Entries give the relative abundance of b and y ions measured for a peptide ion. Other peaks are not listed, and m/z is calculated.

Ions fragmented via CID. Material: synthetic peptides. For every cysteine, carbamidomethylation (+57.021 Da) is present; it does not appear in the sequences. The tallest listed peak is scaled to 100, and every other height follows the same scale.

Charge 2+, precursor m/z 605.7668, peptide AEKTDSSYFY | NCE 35
182.081/20 <y1>;
201.087/5 <b2>;
273.132/1 <b5 2+>;
316.648/1 <b6 2+>;
329.150/67 <y2>;
329.182/67 <b3>;
360.164/1 <b7 2+>;
430.230/4 <b4>;
441.696/4 <b8 2+>;
492.213/18 <y3>;
505.727/1 <y8 2+>;
515.230/39 <b9 2+>;
545.257/14 <b5>;
570.248/2 <y9 2+>;
579.245/10 <y4>;
632.289/11 <b6>;
666.277/7 <y5>;
719.321/13 <b7>;
781.304/2 <y6>;
882.352/100 <y7>;
882.384/100 <b8>;
1010.447/21 <y8>;
1029.452/99 <b9>;
1139.489/1 <y9>

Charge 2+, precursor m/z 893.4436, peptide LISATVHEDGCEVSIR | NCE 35
288.203/2 <y2>;
314.207/1 <b3>;
375.235/8 <y3>;
385.245/1 <b4>;
426.235/1 <b8 2+>;
468.216/4 <y8 2+>;
474.303/9 <y4>;
486.292/4 <b5>;
512.259/5 <b10 2+>;
585.361/2 <b6>;
592.274/2 <b11 2+>;
601.267/18 <y10 2+>;
603.346/4 <y5>;
650.801/8 <y11 2+>;
656.796/4 <b12 2+>;
701.325/15 <y12 2+>;
706.330/6 <b13 2+>;
722.420/16 <b7>;
736.844/12 <y13 2+>;
763.377/10 <y6>;
780.360/49 <y14 2+>;
806.388/4 <b15 2+>;
820.398/43 <y7>;
836.902/13 <y15 2+>;
851.462/13 <b8>;
935.425/33 <y8>;
966.489/18 <b9>;
1023.511/3 <b10>;
1064.468/45 <y9>;
1183.541/5 <b11>;
1201.527/100 <y10>;
1300.595/22 <y11>;
1312.584/7 <b12>;
1401.643/9 <y12>;
1411.652/13 <b13>;
1472.680/2 <y13>;
1498.684/2 <b14>;
1559.712/6 <y14>;
1611.768/4 <b15>

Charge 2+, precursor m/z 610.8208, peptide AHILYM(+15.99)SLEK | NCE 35
209.103/45 <b2>;
276.155/4 <y2>;
312.157/1 <y5 2+>;
322.187/58 <b3>;
373.189/1 <b6 2+>;
389.239/1 <y3>;
435.271/15 <b4>;
450.231/1 <y7 2+>;
473.247/1 <b8 2+>;
476.271/7 <y4>;
506.773/1 <y8 2+>;
537.768/1 <b9 2+>;
575.302/20 <y9 2+>;
598.335/7 <b5>;
623.307/9 <y5>;
745.370/5 <b6>;
786.370/48 <y6>;
832.402/2 <b7>;
899.454/90 <y7>;
945.486/5 <b8>;
1012.538/100 <y8>;
1074.529/10 <b9>

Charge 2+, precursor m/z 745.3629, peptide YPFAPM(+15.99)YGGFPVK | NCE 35
246.181/1 <y2>;
261.123/22 <b2>;
343.234/15 <y3>;
384.208/2 <y7 2+>;
408.192/11 <b3>;
457.726/7 <y8 2+>;
479.229/30 <b4>;
490.302/3 <y4>;
506.252/38 <y9 2+>;
541.771/8 <y10 2+>;
547.324/4 <y5>;
576.282/4 <b5>;
604.345/11 <y6>;
615.305/16 <y11 2+>;
663.831/53 <y12 2+>;
723.317/27 <b6>;
767.409/5 <y7>;
886.380/3 <b7>;
914.444/3 <y8>;
943.402/4 <b8>;
1000.423/5 <b9>;
1011.497/100 <y9>;
1082.534/30 <y10>;
1147.492/17 <b10>;
1229.602/55 <y11>;
1244.544/1 <b11>;
1326.655/2 <y12>;
1343.613/15 <b12>

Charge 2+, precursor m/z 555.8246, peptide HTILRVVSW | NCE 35
205.097/100 <y1>;
233.145/1 <b4 2+>;
239.114/40 <b2>;
292.129/36 <y2>;
311.195/4 <b5 2+>;
352.198/8 <b3>;
380.229/3 <y6 2+>;
391.198/6 <y3>;
410.264/56 <b7 2+>;
453.780/61 <b8 2+>;
465.282/8 <b4>;
487.295/3 <y8 2+>;
490.266/8 <y4>;
621.383/6 <b5>;
646.367/15 <y5>;
720.452/14 <b6>;
759.451/36 <y6>;
819.520/46 <b7>;
872.535/91 <y7>;
906.552/61 <b8>;
973.583/52 <y8>

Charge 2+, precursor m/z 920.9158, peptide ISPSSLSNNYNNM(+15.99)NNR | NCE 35
289.162/1 <y2>;
298.176/1 <b3>;
385.208/1 <b4>;
403.205/2 <y3>;
472.240/1 <b5>;
550.240/2 <y4>;
585.241/2 <y9 2+>;
585.324/2 <b6>;
628.757/1 <y10 2+>;
664.283/5 <y5>;
672.356/1 <b7>;
685.299/1 <y11 2+>;
728.815/1 <y12 2+>;
772.331/1 <y13 2+>;
778.326/10 <y6>;
786.399/2 <b8>;
820.858/100 <y14 2+>;
864.374/6 <y15 2+>;
900.442/2 <b9>;
941.389/7 <y7>;
1055.432/7 <y8>;
1063.505/2 <b10>;
1169.475/8 <y9>;
1177.548/2 <b11>;
1256.507/19 <y10>;
1291.591/1 <b12>;
1369.591/3 <y11>;
1438.627/1 <b13>;
1456.623/3 <y12>;
1543.655/1 <y13>;
1552.670/1 <b14>;
1640.708/1 <y14>;
1666.713/1 <b15>;
1727.740/1 <y15>